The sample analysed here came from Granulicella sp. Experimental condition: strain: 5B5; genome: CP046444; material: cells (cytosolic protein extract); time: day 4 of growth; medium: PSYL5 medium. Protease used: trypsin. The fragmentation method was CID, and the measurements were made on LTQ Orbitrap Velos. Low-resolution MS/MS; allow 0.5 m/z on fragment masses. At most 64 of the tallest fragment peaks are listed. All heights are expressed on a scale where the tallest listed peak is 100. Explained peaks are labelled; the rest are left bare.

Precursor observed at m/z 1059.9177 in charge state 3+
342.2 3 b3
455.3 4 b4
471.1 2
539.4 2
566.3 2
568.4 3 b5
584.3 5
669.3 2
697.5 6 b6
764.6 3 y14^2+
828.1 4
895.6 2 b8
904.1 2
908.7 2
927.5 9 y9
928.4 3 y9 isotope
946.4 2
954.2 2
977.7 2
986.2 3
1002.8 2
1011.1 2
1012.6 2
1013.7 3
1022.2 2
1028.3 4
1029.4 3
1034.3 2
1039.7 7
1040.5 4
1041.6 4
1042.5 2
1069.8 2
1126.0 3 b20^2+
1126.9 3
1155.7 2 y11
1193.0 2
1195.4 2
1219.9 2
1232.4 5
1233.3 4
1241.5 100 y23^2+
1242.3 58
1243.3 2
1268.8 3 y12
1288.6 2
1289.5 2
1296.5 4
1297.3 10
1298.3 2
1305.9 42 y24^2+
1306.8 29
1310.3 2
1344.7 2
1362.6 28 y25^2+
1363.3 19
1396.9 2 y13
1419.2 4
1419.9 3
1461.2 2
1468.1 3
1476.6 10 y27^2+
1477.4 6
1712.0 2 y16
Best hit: LIDILEPTQQTVDALMKLDLPAGVDVEIK [99%]
Modifications: none
Elemental formula: C142H241N33O46S
Calculated monoisotopic mass: 3176.7254 Da
Error: +1.8 ppm
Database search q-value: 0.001
From protein: Small ribosomal subunit protein uS10 (rpsJ, A0A7W7ZB47)
Position in protein: 73-101
Observed mass: 3176.731 Da
Stretches of unproven order: P7-T8, Q9-D13, A14-L15, D19-L20, P21-K29